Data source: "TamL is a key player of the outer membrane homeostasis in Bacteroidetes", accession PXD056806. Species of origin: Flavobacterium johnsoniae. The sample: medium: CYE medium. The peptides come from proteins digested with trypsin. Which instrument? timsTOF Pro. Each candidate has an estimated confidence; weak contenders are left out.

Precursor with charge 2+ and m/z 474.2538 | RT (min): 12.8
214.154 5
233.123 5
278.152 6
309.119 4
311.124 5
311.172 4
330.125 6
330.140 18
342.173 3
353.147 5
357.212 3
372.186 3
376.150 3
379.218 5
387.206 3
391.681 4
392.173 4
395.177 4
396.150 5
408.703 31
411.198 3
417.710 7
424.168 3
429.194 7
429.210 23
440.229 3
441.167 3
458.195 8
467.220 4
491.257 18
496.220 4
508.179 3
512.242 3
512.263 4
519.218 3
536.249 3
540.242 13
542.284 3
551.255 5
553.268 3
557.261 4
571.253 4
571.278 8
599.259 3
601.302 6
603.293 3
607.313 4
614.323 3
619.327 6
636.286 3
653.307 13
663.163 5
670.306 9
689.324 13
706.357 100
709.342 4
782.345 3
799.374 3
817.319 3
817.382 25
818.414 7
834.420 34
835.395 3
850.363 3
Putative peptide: LQSQNVMK
Estimated confidence: secure
Formula: C39H70N12O13S
Calculated monoisotopic mass: 946.4906 Da
Precursor mass error: +2.6 ppm
Observed mass: 946.493 Da
Peak assignments:
278.152,y2
491.257,y4
619.327,y5
706.357,y6
834.420,y7
417.710,y7²⁺
571.278,b5
689.324,y6-NH3
817.382,y7-NH3
408.703,y7-H2O²⁺
311.172,b3-H2O
553.268,b5-H2O
214.154,a2
330.140,int. SQN
429.210,int. SQNV
458.195,int. QSQN